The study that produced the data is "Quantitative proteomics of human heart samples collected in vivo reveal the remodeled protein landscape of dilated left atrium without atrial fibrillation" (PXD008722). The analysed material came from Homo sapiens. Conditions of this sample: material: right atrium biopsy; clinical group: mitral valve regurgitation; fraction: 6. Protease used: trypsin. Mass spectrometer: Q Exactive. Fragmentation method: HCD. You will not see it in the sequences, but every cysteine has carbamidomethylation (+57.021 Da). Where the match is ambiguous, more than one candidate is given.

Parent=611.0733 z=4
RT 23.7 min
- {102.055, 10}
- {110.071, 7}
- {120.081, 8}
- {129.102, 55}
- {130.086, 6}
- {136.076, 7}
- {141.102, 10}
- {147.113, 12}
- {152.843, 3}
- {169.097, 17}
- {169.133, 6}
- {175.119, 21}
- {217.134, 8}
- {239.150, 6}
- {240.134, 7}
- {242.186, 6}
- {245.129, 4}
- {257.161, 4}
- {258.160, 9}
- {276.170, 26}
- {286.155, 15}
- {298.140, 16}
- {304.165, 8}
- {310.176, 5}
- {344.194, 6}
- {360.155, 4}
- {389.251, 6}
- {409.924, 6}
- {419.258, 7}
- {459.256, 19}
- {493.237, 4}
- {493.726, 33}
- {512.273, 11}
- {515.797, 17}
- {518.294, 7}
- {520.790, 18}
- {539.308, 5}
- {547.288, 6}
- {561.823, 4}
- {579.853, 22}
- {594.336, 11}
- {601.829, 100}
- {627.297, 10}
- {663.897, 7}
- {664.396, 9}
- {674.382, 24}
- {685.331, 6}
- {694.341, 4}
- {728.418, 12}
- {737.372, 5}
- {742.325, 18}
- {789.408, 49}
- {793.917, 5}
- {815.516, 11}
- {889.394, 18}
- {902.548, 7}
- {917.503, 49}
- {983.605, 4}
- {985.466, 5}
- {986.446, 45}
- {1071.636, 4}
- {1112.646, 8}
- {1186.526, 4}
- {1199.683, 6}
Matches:
* KQSPPKKPAPVPAEPFDN(deam)TTYK	high, 99%
Precursor mass error: +0.1 ppm; Backbone bonds with an ion: 12 of 21; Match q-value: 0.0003; Organism: Homo sapiens; Order not fixed by the main ion series: K1-Q2, P4-V11
Peak labels: 147.11 y1, 310.18 y2, 512.27 y4, 627.30 y5, 742.33 y6, 889.39 y7, 986.45 y8, 493.73 y8 2+, 1186.53 y10, 257.16 b2, 344.19 b3, 579.85 b11 2+, 419.26 b12 3+, 663.90 b13 2+, 728.42 b14 2+, 129.10 y1-H2O, 130.09 y1-NH3, 239.15 b2-H2O, 240.13 b2-NH3, 120.08 b2-H2O 2+, 298.14 PAE internal, 360.16 PFD internal, 102.06 imm E, 136.08 imm Y, 664.40 b13 2+ M+1